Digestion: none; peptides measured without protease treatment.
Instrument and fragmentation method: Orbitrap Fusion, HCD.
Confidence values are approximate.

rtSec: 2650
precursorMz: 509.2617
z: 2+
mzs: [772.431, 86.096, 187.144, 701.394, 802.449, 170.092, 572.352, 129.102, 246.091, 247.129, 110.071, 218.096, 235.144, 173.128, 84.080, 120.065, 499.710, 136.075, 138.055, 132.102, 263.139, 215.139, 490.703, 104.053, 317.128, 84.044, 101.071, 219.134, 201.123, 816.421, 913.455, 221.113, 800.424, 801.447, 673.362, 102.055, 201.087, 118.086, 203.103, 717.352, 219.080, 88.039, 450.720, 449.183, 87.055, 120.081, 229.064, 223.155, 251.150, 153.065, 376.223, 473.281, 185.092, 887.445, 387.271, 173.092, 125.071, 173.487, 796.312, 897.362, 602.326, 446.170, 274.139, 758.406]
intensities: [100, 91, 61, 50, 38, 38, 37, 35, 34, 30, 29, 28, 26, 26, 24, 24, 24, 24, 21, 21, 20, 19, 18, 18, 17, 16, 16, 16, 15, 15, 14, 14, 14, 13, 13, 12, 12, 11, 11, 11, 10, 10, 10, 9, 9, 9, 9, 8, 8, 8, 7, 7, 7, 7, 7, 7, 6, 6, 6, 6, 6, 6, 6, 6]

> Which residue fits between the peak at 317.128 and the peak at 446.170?
Observed difference: 129.042. Matching residue: glutamate (E). Residue mass: 129.043.

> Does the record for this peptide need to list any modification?
None to report.

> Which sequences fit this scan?
NMAEGQLRV [secure]

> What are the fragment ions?
y7+ (772.43); L/I immonium (86.10); y6+ (701.39); y5+ (572.35); b2+ (246.09); a2+ (218.10); M immonium (104.05); b3+ (317.13); E-H2O immonium (84.04); Q immonium (101.07); E immonium (102.06); y1+ (118.09); b8++ (450.72); a1+ (87.06); b2-NH3+ (229.06); y3+ (387.27); b4+ (446.17)

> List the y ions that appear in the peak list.
y1, y3, y5, y6 and y7.

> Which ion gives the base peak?
The signal at m/z 772.431 is annotated y7+: the last 7 residues (AEGQLRV), charge 1+.

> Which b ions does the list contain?
b2, b3, b4 and b8.

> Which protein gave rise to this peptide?
Glutamyl-tRNA(Gln) amidotransferase subunit B, mitochondrial (GATB, O75879), residues 252 to 260.